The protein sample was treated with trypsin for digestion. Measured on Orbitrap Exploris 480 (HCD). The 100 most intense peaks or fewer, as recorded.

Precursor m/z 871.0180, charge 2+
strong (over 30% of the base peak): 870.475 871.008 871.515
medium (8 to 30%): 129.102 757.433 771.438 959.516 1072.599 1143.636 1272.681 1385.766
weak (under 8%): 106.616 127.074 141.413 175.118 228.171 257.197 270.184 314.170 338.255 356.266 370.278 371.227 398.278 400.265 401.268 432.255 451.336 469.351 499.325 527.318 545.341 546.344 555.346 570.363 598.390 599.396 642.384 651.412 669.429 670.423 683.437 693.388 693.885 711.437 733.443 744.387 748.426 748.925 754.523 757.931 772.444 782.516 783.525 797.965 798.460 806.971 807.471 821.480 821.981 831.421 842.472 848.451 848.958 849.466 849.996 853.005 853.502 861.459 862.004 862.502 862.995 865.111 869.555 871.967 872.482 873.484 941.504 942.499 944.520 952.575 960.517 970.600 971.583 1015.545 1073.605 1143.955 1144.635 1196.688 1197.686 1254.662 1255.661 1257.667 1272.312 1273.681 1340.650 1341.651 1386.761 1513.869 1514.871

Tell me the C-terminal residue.
Lysine, written K.

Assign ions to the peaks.
757.433: y13^2; 959.516: y8; 1272.681: y11; 129.102: y1-18; 771.438: y6; 1143.636: y10; 1385.766: y12; 1072.599: y9; 862.004: parent-18^2; 757.931: y13^2 M+1; 782.516: b7; 469.351: b4; 862.502: parent-18^2 M+1; 1144.635: y10 M+1; 1386.761: y12 M+1; 598.390: b5; 821.480: y14^2; 1273.681: y11 M+1; 960.517: y8 M+1; 669.429: b6; 545.341: y4; 970.600: b9; 228.171: b2; 1073.605: y9 M+1; 1513.869: y13; 821.981: y14^2 M+1; 772.444: y6 M+1; 356.266: b3; 783.525: b7 M+1; 257.197: int(KK); 432.255: y3; 693.388: y12^2; 1196.688: b11; 797.965: b14^2; 1514.871: y13 M+1; 798.460: b14^2 M+1; 952.575: b9-18; 451.336: b4-18; 748.925: y13-17^2; 748.426: y13-18^2; 499.325: int(KKLE); 693.885: y12^2 M+1; 942.499: y8-17; 941.504: y8-18; 754.523: a7; 733.443: b13^2; 1254.662: y11-18; 314.170: int(LEA); 1255.661: y11-18 M+1; 1197.686: b11 M+1; 371.227: int(KLE); 546.344: y4 M+1; 338.255: b3-18; 599.396: b5 M+1; 651.412: b6-18

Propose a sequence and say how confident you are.
  VKKLEALSTPELREK (almost certain, 99%)

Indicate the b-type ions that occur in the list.
b2, b3, b4, b5, b6, b7, b9, b11, b13 and b14.

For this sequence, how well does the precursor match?
The theoretical m/z is 871.0145, which gives an error of +4.0 ppm.

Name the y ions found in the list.
y3, y4, y6, y8, y9, y10, y11, y12, y13 and y14.